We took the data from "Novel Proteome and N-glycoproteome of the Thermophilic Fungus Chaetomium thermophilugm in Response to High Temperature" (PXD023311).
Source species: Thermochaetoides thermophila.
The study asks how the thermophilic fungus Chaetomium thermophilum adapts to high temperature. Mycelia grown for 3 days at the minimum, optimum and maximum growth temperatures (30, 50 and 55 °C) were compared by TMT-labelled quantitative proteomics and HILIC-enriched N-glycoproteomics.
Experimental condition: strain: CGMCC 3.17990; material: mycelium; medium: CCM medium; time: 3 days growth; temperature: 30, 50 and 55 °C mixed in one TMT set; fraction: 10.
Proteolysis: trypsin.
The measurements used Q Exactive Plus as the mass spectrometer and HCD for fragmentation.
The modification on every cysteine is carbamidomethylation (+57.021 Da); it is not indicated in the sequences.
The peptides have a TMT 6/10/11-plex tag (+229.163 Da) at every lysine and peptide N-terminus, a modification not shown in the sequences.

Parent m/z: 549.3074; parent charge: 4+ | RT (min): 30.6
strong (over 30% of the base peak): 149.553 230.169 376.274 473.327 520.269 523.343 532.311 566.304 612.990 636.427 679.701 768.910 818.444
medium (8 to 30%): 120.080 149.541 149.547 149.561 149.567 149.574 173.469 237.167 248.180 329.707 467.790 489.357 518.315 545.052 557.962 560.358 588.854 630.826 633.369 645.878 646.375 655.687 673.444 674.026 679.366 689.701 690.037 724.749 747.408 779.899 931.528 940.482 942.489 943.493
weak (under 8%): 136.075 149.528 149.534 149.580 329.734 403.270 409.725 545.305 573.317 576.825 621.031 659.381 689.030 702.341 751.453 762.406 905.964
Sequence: AKFEELNMDLFK with a sodium ion in place of a proton (+21.982 Da) (unlocalised)
Certainty: fairly high, 90%
Measured neutral mass: 2193.200 Da
Peak annotations: {"120.080": "imm. F", "230.169": "intact tag", "329.734": "b2 2+", "376.274": "y1", "403.270": "b3 2+", "467.790": "b4 2+", "523.343": "y2", "532.311": "b5 2+", "545.052": "precursor-NH3 4+", "545.305": "precursor-NH3 4+ 13C", "566.304": "y7 2+", "588.854": "b6 2+", "630.826": "y8 2+", "636.427": "y3", "645.878": "b7 2+", "779.899": "b9 2+"}